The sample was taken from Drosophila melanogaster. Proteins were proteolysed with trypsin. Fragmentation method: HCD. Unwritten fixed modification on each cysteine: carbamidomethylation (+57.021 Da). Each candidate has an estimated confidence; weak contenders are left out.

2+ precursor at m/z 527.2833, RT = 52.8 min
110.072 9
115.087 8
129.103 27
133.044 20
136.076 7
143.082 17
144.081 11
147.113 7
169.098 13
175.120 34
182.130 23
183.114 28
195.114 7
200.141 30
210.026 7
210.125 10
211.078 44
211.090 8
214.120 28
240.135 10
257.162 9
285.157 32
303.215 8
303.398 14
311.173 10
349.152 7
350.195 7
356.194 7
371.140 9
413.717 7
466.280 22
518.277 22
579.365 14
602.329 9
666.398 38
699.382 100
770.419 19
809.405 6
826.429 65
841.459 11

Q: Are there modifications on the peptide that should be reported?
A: Negative.

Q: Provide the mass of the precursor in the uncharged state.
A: 1052.552 Da, obtained as 2 × (m/z − 1.00728).

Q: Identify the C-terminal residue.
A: Arginine, i.e. R.

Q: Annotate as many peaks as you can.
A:
* 175.120 = y1+
* 303.215 = y2+
* 466.280 = y3+
* 579.365 = y4+
* 666.398 = y5+
* 826.429 = y6+
* 413.717 = y6++
* 809.405 = y6-NH3+
* 210.125 = b2-H2O+
* 371.140 = b3-NH3+
* 200.141 = a2+
* 518.277 = precursor-H2O++
* 133.044 = immonium C(cam)
* 136.076 = immonium Y

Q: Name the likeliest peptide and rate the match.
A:
1) QVCSLYKR, confident, 99%

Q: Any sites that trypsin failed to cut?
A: Yes, 1: after K7.